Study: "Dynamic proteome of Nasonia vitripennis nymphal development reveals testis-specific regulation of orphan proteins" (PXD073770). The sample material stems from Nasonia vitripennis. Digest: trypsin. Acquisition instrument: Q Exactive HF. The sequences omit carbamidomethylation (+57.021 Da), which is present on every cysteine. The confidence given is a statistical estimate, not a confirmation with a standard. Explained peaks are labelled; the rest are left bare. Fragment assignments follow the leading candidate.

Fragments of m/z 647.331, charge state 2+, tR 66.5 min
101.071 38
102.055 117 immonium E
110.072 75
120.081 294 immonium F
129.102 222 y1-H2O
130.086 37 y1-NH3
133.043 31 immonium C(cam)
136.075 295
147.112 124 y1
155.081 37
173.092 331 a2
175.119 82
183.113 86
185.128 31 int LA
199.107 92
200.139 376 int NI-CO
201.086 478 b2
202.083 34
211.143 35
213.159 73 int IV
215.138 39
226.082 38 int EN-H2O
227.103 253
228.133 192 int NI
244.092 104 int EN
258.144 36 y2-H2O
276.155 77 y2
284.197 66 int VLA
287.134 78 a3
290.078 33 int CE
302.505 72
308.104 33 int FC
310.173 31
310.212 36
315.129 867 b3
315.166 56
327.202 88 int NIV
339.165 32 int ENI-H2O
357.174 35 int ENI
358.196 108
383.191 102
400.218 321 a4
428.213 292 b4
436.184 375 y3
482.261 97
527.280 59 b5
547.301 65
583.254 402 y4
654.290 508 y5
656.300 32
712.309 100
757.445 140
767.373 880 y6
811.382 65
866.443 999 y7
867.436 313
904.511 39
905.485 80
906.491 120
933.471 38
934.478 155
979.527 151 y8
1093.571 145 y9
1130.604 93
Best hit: AENIVLAFCEK (confident)
PTMs: only the fixed ones; Theoretical neutral mass: 1292.6435 Da; Explained intensity: 74%; Protein: Eukaryotic translation initiation factor 3 subunit M (100114669, A0A7M7LIV1); Protein's organism: Nasonia vitripennis; Precursor neutral mass: 1292.647 Da
Probable second peptide in the scan: GHM[+15.9949]IQEVPEFPLVVSDK [z=3] - 712.31 -> b6, 757.45 -> y7, 904.51 -> y8, 1130.60 -> y10